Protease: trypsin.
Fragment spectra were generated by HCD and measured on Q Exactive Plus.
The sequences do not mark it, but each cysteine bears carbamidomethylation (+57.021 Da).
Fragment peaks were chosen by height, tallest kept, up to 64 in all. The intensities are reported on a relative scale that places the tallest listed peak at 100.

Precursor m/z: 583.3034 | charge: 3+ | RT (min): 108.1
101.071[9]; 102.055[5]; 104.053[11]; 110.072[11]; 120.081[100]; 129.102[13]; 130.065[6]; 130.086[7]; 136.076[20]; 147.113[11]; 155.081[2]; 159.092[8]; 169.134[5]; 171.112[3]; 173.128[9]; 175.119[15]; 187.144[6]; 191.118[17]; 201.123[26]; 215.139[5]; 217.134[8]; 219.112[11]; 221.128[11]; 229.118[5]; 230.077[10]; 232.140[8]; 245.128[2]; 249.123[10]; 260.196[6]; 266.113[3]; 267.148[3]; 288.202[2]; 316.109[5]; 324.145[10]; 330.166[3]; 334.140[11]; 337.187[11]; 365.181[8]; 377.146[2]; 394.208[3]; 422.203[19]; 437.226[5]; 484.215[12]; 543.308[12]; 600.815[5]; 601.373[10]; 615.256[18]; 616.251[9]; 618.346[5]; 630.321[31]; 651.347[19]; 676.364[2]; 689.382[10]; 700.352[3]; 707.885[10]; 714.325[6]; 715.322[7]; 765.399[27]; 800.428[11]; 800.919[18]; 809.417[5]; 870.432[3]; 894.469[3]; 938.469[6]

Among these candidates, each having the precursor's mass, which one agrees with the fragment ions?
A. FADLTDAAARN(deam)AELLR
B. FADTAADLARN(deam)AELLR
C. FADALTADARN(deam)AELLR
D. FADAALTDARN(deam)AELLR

Candidate A. Matches among the b and y ions: 11 for A, 8 for B, 8 for C and 8 for D.

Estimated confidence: 95%
Assignments:
- y1, 175.12
- y2, 288.20
- y5, 601.37
- y10²⁺, 543.31
- y11²⁺, 600.82
- y12²⁺, 651.35
- y13²⁺, 707.89
- y14²⁺, 765.40
- y15²⁺, 800.92
- b2, 219.11
- b3, 334.14
- a2, 191.12
- internal-DLT, 330.17
- Imm-E, 102.06
- Imm-F, 120.08